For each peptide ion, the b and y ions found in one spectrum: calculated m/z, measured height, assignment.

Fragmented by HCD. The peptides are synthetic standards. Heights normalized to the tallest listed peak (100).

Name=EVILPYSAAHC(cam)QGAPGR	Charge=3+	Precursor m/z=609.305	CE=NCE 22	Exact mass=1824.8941
| m/z | интенсивность (%) | отнесение |
| --- | --- | --- |
| 229.118 | 7 | b2 |
| 329.193 | 1 | y3 |
| 342.202 | 10 | b3 |
| 455.286 | 3 | b4 |
| 556.257 | 3 | y11²⁺ |
| 637.788 | 3 | y12²⁺ |
| 686.315 | 100 | y13²⁺ |
| 742.857 | 19 | y14²⁺ |
| 799.399 | 16 | y15²⁺ |

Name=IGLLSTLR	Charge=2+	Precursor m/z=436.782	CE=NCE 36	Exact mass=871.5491
| m/z | интенсивность (%) | отнесение |
| --- | --- | --- |
| 171.113 | 28 | b2 |
| 175.119 | 40 | y1 |
| 284.197 | 15 | b3 |
| 288.203 | 4 | y2 |
| 389.251 | 10 | y3 |
| 476.283 | 73 | y4 |
| 589.367 | 68 | y5 |
| 702.451 | 21 | y6 |
| 759.472 | 100 | y7 |

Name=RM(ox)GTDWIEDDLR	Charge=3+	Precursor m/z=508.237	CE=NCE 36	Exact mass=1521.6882
| m/z | интенсивность (%) | отнесение |
| --- | --- | --- |
| 175.119 | 20 | y1 |
| 288.203 | 100 | y2 |
| 382.163 | 2 | b6²⁺ |
| 403.230 | 20 | y3 |
| 462.213 | 4 | b4 |
| 518.257 | 22 | y4 |
| 577.240 | 87 | b5 |
| 647.299 | 96 | y5 |
| 760.384 | 20 | y6 |
| 763.319 | 53 | b6 |
| 876.403 | 3 | b7 |

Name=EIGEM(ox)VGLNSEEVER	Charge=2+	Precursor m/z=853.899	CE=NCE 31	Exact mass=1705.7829
| m/z | интенсивность (%) | отнесение |
| --- | --- | --- |
| 175.119 | 10 | y1 |
| 243.134 | 4 | b2 |
| 300.155 | 3 | b3 |
| 304.162 | 6 | y2 |
| 403.230 | 8 | y3 |
| 429.198 | 3 | b4 |
| 532.273 | 8 | y4 |
| 576.233 | 3 | b5 |
| 639.803 | 2 | y11²⁺ |
| 661.315 | 6 | y5 |
| 675.302 | 1 | b6 |
| 732.323 | 1 | b7 |
| 748.347 | 18 | y6 |
| 862.390 | 34 | y7 |
| 975.474 | 16 | y8 |
| 1032.496 | 100 | y9 |
| 1131.564 | 34 | y10 |
| 1278.599 | 8 | y11 |
| 1464.663 | 5 | y13 |

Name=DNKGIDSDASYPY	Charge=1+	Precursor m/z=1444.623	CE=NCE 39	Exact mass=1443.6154
| m/z | интенсивность (%) | отнесение |
| --- | --- | --- |
| 230.077 | 30 | b2 |
| 279.134 | 58 | y2 |
| 358.172 | 32 | b3 |
| 415.194 | 100 | b4 |
| 442.197 | 8 | y3 |
| 528.278 | 31 | b5 |
| 643.305 | 12 | b6 |
| 730.337 | 8 | b7 |
| 845.364 | 7 | b8 |

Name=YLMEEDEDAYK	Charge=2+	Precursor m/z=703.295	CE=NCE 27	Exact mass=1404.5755
| m/z | интенсивность (%) | отнесение |
| --- | --- | --- |
| 147.113 | 3 | y1 |
| 277.155 | 46 | b2 |
| 310.176 | 4 | y2 |
| 381.213 | 5 | y3 |
| 408.195 | 4 | b3 |
| 496.240 | 4 | y4 |
| 537.238 | 2 | b4 |
| 565.221 | 11 | y9²⁺ |
| 621.763 | 3 | y10²⁺ |
| 625.283 | 4 | y5 |
| 740.310 | 10 | y6 |
| 869.352 | 24 | y7 |
| 998.395 | 43 | y8 |
| 1129.435 | 100 | y9 |
| 1242.519 | 11 | y10 |

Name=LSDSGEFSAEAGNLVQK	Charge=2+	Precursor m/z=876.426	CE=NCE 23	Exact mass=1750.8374
| m/z | интенсивность (%) | отнесение |
| --- | --- | --- |
| 147.113 | 17 | y1 |
| 201.123 | 7 | b2 |
| 275.171 | 36 | y2 |
| 316.150 | 9 | b3 |
| 374.240 | 27 | y3 |
| 403.182 | 12 | b4 |
| 460.204 | 6 | b5 |
| 487.324 | 12 | y4 |
| 589.246 | 32 | b6 |
| 601.367 | 10 | y5 |
| 658.388 | 58 | y6 |
| 675.338 | 1 | y13²⁺ |
| 718.854 | 9 | y14²⁺ |
| 729.425 | 57 | y7 |
| 736.315 | 35 | b7 |
| 776.368 | 15 | y15²⁺ |
| 819.884 | 14 | y16²⁺ |
| 823.347 | 15 | b8 |
| 858.468 | 55 | y8 |
| 894.384 | 17 | b9 |
| 929.505 | 56 | y9 |
| 1016.537 | 100 | y10 |
| 1023.427 | 20 | b10 |
| 1094.464 | 18 | b11 |
| 1163.605 | 86 | y11 |
| 1265.528 | 7 | b13 |
| 1292.648 | 17 | y12 |
| 1349.670 | 23 | y13 |
| 1378.612 | 13 | b14 |
| 1436.702 | 10 | y14 |
| 1477.681 | 14 | b15 |
| 1551.729 | 6 | y15 |
| 1605.739 | 11 | b16 |
| 1638.761 | 1 | y16 |

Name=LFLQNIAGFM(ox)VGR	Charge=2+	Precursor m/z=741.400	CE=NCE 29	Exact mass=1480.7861
| m/z | интенсивность (%) | отнесение |
| --- | --- | --- |
| 175.119 | 3 | y1 |
| 232.140 | 12 | y2 |
| 261.160 | 59 | b2 |
| 331.209 | 6 | y3 |
| 374.244 | 14 | b3 |
| 478.244 | 10 | y4 |
| 502.302 | 7 | b4 |
| 554.782 | 7 | y10²⁺ |
| 611.324 | 9 | y11²⁺ |
| 616.345 | 15 | b5 |
| 625.313 | 7 | y5 |
| 682.334 | 48 | y6 |
| 684.858 | 2 | y12²⁺ |
| 729.429 | 11 | b6 |
| 753.371 | 100 | y7 |
| 800.466 | 2 | b7 |
| 866.455 | 22 | y8 |
| 980.498 | 43 | y9 |
| 1108.557 | 21 | y10 |
| 1221.641 | 11 | y11 |

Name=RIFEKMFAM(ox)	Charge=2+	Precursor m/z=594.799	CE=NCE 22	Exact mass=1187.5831
| m/z | интенсивность (%) | отнесение |
| --- | --- | --- |
| 166.053 | 100 | y1 |
| 237.090 | 83 | y2 |
| 384.159 | 56 | y3 |
| 417.261 | 14 | b3 |
| 476.757 | 31 | b7²⁺ |
| 512.276 | 86 | b8²⁺ |
| 515.199 | 32 | y4 |
| 546.303 | 41 | b4 |
| 643.294 | 22 | y5 |
| 674.398 | 63 | b5 |
| 805.439 | 80 | b6 |
| 952.507 | 92 | b7 |
| 1023.544 | 88 | b8 |
| 1032.489 | 22 | y8 |

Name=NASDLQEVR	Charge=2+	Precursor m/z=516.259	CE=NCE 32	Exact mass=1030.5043
| m/z | интенсивность (%) | отнесение |
| --- | --- | --- |
| 175.119 | 10 | y1 |
| 186.087 | 32 | b2 |
| 273.119 | 3 | b3 |
| 274.187 | 16 | y2 |
| 322.690 | 2 | y5²⁺ |
| 388.146 | 3 | b4 |
| 403.230 | 14 | y3 |
| 531.289 | 27 | y4 |
| 644.373 | 34 | y5 |
| 759.400 | 35 | y6 |
| 846.432 | 100 | y7 |
| 917.469 | 8 | y8 |

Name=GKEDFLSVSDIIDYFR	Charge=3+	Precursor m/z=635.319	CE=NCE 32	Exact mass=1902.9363
| m/z | интенсивность (%) | отнесение |
| --- | --- | --- |
| 175.119 | 10 | y1 |
| 186.124 | 6 | b2 |
| 315.166 | 2 | b3 |
| 322.187 | 8 | y2 |
| 357.184 | 4 | y5²⁺ |
| 413.727 | 1 | y6²⁺ |
| 430.193 | 5 | b4 |
| 482.243 | 2 | b9²⁺ |
| 485.251 | 52 | y3 |
| 539.756 | 2 | b10²⁺ |
| 577.262 | 9 | b5 |
| 600.278 | 92 | y4 |
| 690.346 | 18 | b6 |
| 713.362 | 100 | y5 |
| 777.378 | 18 | b7 |
| 826.446 | 20 | y6 |
| 876.446 | 9 | b8 |
| 941.473 | 17 | y7 |
| 963.478 | 2 | b9 |
| 1028.505 | 29 | y8 |
| 1078.505 | 25 | b10 |
| 1127.573 | 2 | y9 |
| 1191.589 | 7 | b11 |
| 1214.605 | 2 | y10 |

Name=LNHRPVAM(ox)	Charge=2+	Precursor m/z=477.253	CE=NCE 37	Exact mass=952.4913
| m/z | интенсивность (%) | отнесение |
| --- | --- | --- |
| 166.053 | 100 | y1 |
| 228.134 | 5 | b2 |
| 237.090 | 49 | y2 |
| 359.211 | 14 | b6²⁺ |
| 363.689 | 44 | y6²⁺ |
| 365.193 | 8 | b3 |
| 420.711 | 15 | y7²⁺ |
| 433.212 | 22 | y4 |
| 521.294 | 18 | b4 |
| 589.313 | 40 | y5 |
| 717.415 | 14 | b6 |
| 726.372 | 54 | y6 |
| 788.453 | 13 | b7 |
| 840.414 | 12 | y7 |